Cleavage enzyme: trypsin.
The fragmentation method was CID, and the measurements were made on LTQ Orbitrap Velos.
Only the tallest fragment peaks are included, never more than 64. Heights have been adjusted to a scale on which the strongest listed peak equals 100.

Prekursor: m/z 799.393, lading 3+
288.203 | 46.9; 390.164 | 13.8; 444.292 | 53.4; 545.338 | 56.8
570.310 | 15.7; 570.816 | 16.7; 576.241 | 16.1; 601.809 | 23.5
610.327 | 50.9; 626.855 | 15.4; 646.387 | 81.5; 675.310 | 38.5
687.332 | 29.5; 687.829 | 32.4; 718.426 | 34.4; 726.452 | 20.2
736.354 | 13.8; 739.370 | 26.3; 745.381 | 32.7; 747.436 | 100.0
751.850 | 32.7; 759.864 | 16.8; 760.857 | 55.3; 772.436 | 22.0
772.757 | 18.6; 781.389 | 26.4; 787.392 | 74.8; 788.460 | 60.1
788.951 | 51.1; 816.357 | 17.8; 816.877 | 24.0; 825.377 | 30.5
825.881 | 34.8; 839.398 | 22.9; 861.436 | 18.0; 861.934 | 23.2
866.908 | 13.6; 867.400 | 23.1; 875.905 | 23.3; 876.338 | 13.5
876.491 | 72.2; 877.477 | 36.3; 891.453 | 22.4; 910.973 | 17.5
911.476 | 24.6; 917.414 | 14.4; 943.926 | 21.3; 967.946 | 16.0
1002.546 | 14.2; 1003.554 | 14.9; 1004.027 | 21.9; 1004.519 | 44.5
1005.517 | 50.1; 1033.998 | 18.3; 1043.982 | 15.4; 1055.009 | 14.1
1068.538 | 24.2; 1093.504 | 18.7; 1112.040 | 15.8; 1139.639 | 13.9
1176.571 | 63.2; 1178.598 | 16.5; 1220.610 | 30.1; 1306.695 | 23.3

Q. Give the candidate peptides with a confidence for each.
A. YPEWVKEMLGGTEETTTGVIR
Posterior probability: 0.99

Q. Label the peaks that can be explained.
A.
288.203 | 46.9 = y2; 390.164 | 13.8 = b3; 444.292 | 53.4 = y4; 545.338 | 56.8 = y5
570.310 | 15.7 = unassigned; 570.816 | 16.7 = unassigned; 576.241 | 16.1 = b4; 601.809 | 23.5 = y12-H2O++
610.327 | 50.9 = unassigned; 626.855 | 15.4 = unassigned; 646.387 | 81.5 = y6; 675.310 | 38.5 = b5
687.332 | 29.5 = b12-H2O++; 687.829 | 32.4 = b12-NH3++; 718.426 | 34.4 = unassigned; 726.452 | 20.2 = unassigned
736.354 | 13.8 = unassigned; 739.370 | 26.3 = unassigned; 745.381 | 32.7 = unassigned; 747.436 | 100.0 = y7
751.850 | 32.7 = b13-H2O++; 759.864 | 16.8 = unassigned; 760.857 | 55.3 = b13++; 772.436 | 22.0 = unassigned
772.757 | 18.6 = unassigned; 781.389 | 26.4 = unassigned; 787.392 | 74.8 = unassigned; 788.460 | 60.1 = unassigned
788.951 | 51.1 = unassigned; 816.357 | 17.8 = unassigned; 816.877 | 24.0 = b14-NH3++; 825.377 | 30.5 = b14++
825.881 | 34.8 = b14++ 13C; 839.398 | 22.9 = unassigned; 861.436 | 18.0 = y16++; 861.934 | 23.2 = y16++ 13C
866.908 | 13.6 = b15-H2O++; 867.400 | 23.1 = b15-NH3++; 875.905 | 23.3 = b15++; 876.338 | 13.5 = unassigned
876.491 | 72.2 = y8; 877.477 | 36.3 = unassigned; 891.453 | 22.4 = unassigned; 910.973 | 17.5 = y17++
911.476 | 24.6 = y17++ 13C; 917.414 | 14.4 = b16-H2O++; 943.926 | 21.3 = unassigned; 967.946 | 16.0 = b17-H2O++
1002.546 | 14.2 = unassigned; 1003.554 | 14.9 = unassigned; 1004.027 | 21.9 = y18++; 1004.519 | 44.5 = unassigned
1005.517 | 50.1 = y9; 1033.998 | 18.3 = unassigned; 1043.982 | 15.4 = unassigned; 1055.009 | 14.1 = b19++
1068.538 | 24.2 = y19++; 1093.504 | 18.7 = unassigned; 1112.040 | 15.8 = unassigned; 1139.639 | 13.9 = unassigned
1176.571 | 63.2 = b9; 1178.598 | 16.5 = unassigned; 1220.610 | 30.1 = y12; 1306.695 | 23.3 = unassigned